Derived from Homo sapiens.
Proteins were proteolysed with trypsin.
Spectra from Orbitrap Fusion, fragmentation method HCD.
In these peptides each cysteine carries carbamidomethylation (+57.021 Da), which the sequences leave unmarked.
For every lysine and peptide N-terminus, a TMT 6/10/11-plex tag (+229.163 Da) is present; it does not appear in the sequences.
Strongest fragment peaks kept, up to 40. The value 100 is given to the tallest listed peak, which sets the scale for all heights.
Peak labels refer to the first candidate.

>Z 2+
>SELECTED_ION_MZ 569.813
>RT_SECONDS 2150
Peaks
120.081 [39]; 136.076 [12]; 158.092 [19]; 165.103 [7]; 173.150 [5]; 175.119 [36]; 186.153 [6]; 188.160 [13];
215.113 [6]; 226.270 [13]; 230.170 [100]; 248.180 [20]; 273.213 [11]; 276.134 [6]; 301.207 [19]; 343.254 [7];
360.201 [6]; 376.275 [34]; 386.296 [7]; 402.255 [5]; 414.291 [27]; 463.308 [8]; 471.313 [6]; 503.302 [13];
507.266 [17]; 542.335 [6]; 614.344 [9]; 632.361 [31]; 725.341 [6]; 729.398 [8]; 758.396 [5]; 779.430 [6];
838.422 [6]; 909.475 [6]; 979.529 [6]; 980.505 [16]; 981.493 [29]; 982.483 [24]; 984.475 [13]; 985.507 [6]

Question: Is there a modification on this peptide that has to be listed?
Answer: Yes. Modification(s): dioxidation on W3.

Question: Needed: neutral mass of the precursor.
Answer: The neutral mass is 1137.611 Da, from (m/z − 1.00728) × 2.

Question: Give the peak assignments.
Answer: 175.119 [y1 +R]; 360.201 [y3 +QG]; 507.266 [y4 +F]; 725.341 [y5 +W[+31.9898]]; 838.422 [y6 +L]; 301.207 [b1 +A]; 414.291 [b2 +L]; 632.361 [b3 +W[+31.9898]]; 779.430 [b4 +F]; 158.092 [y1-NH3]; 215.113 [y2-NH3]; 614.344 [b3-H2O]; 273.213 [a1]; 386.296 [a2]; 120.081 [immonium F]; 230.170 [tag ion]

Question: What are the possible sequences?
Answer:
1. ALW[+31.9898]FQGR | 90%

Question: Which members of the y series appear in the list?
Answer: y1, y3, y4, y5 and y6.

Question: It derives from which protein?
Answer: Matrin-3 (MATR3, P43243), residues 556 to 562.

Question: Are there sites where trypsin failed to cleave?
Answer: There are none.

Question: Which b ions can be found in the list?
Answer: b1, b2, b3 and b4.